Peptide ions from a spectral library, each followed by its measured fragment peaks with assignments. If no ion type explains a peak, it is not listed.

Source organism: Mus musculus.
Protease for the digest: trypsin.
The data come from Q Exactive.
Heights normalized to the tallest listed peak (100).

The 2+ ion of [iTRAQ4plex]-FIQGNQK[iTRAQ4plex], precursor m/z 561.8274
145.108[79] whole tag,
264.183[23] a(1),
291.215[100] y(1),
292.178[74] b(1),
401.263[12] y(2)-H2O,
402.246[23] y(2)-NH3,
405.261[23] b(2),
419.274[19] y(2),
516.290[7] b(3)-NH3,
533.319[42] b(3),
553.316[18] precursor-NH3++,
573.311[10] b(4)-NH3,
590.339[86] b(4),
701.371[57] y(5)-NH3,
718.398[42] y(5),
814.458[9] y(6)-NH3,
831.484[48] y(6)
Match confidence: high, 99%

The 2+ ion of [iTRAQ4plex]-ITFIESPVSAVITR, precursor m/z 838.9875
120.081[18] Imm-F,
145.109[98] whole tag,
175.119[54] y(1),
230.198[24] a(1),
258.193[36] b(1),
259.140[12] y(2)-NH3,
284.160[14] int SPV,
341.231[18] b(2)-H2O,
355.197[20] int PVSA,
359.241[45] b(2),
454.266[19] int PVSAV,
478.315[45] a(3),
488.300[25] b(3)-H2O,
506.309[95] b(3),
591.400[13] a(4),
619.393[29] b(4),
748.439[21] b(5),
835.470[12] b(6),
842.510[69] y(8),
929.542[85] y(9),
1040.573[16] y(10)-H2O,
1058.584[100] y(10),
1171.668[57] y(11),
1318.739[38] y(12),
1419.785[62] y(13)
Match confidence: high, 99%

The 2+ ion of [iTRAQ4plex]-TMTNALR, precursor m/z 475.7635
145.108[30] whole tag,
158.093[24] y(1)-NH3,
175.119[100] y(1),
186.088[8] int NA,
205.101[9] int MT-CO,
216.098[10] int TN,
218.162[38] a(1),
233.096[12] int MT,
246.157[23] b(1),
271.177[19] y(2)-NH3,
287.135[19] int TNA,
288.203[7] y(2),
342.214[9] y(3)-NH3,
359.240[10] y(3),
377.198[10] b(2),
418.176[11] int MTNA,
456.256[12] y(4)-NH3,
460.235[12] b(3)-H2O,
473.283[13] y(4),
478.245[8] b(3),
574.278[11] b(4)-H2O,
574.331[31] y(5),
592.289[52] b(4),
663.326[39] b(5),
705.372[71] y(6)
Match confidence: high, 99%

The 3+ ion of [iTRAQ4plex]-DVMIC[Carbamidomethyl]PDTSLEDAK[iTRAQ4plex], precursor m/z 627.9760
133.043[24] Imm-C(cam),
145.109[9] whole tag,
185.092[7] int PD-CO,
213.087[22] int PD,
217.082[3] int DT,
260.136[16] b(1),
274.187[4] y(1)-NH3,
291.215[38] y(1),
296.124[11] int PDT-H2O,
314.135[8] int PDT,
331.210[7] a(2),
359.205[42] b(2),
362.252[85] y(2),
373.117[8] int C[Carbamidomethyl]PD,
462.251[20] a(3),
477.279[31] y(3),
490.245[100] b(3),
575.335[8] a(4),
588.311[11] y(4)-H2O,
603.330[49] b(4),
606.322[31] y(4),
719.407[13] y(5),
735.366[8] a(5),
763.360[20] b(5),
806.439[12] y(6),
907.487[7] y(7),
1119.567[4] y(9)
Match confidence: high, 99%

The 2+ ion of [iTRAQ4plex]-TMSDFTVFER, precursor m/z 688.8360
120.081[32] Imm-F,
145.108[67] whole tag,
158.092[14] y(1)-NH3,
175.119[100] y(1),
218.161[36] a(1),
246.156[36] b(1),
434.203[18] y(3)-NH3,
451.229[13] y(3),
579.257[37] b(4),
651.348[14] y(5),
726.324[15] b(5),
798.415[84] y(6),
809.361[21] b(6)-H2O,
827.375[13] b(6),
913.441[17] y(7),
1000.473[36] y(8),
1131.511[53] y(9)
Match confidence: high, 99%

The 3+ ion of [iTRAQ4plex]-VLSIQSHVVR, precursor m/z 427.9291
101.071[18] Imm-Q,
110.071[100] Imm-H,
145.108[43] whole tag,
158.093[17] y(1)-NH3,
175.119[70] y(1),
209.140[12] int HV-CO,
216.182[15] a(1),
225.098[25] int SH,
237.135[13] int HV,
244.178[41] b(1),
255.661[21] y(4)++,
274.188[28] y(2),
324.167[20] int SHV,
357.262[23] b(2),
373.256[54] y(3),
416.300[9] a(3),
426.284[75] b(3)-H2O,
444.294[54] b(3),
510.315[33] y(4),
539.368[23] b(4)-H2O,
597.348[50] y(5),
708.380[17] y(6)-NH3,
725.406[21] y(6),
925.523[11] y(8)
Match confidence: high, 99%